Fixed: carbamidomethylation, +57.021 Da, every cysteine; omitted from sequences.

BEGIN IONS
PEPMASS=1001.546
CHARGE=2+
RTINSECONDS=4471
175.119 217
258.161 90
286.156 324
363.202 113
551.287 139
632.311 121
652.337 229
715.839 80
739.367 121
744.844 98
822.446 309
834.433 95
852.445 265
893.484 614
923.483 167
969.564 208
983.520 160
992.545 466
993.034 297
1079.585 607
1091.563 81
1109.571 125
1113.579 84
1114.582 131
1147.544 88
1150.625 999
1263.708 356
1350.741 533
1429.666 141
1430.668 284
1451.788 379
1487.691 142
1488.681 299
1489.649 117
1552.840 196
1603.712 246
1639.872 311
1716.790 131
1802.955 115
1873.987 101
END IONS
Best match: KAYSTTSIASVAGLTAAAYR
Probability: 90%
Elemental formula: C88H144N24O29
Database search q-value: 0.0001
Organism: Homo sapiens
Order taken from the database: G13-L14, A16-Y19
Fragment matches: 175.119 [y1]; 822.446 [y8]; 893.484 [y9]; 992.545 [y10]; 1079.585 [y11]; 1150.625 [y12]; 1263.708 [y13]; 1552.840 [y16]; 1639.872 [y17]; 1802.955 [y18]; 1873.987 [y19]; 363.202 [b3]; 551.287 [b5]; 652.337 [b6]; 739.367 [b7]; 852.445 [b8]; 923.483 [b9]; 1109.571 [b11]; 1350.741 [b14]; 1451.788 [b15]; 834.433 [b8-H2O]; 1091.563 [b11-H2O]; 993.034 [precursor-NH3^2]

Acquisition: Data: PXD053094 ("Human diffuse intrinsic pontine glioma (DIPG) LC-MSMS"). Sample source (organism): Homo sapiens. Sample details: material: anti-Flag immunoprecipitate from whole-cell lysate; extract: Flag affinity pull-down, SDS-PAGE gel bands. The sample was digested using trypsin. Mass spectrometer: Q Exactive HF. Fragmentation method: HCD.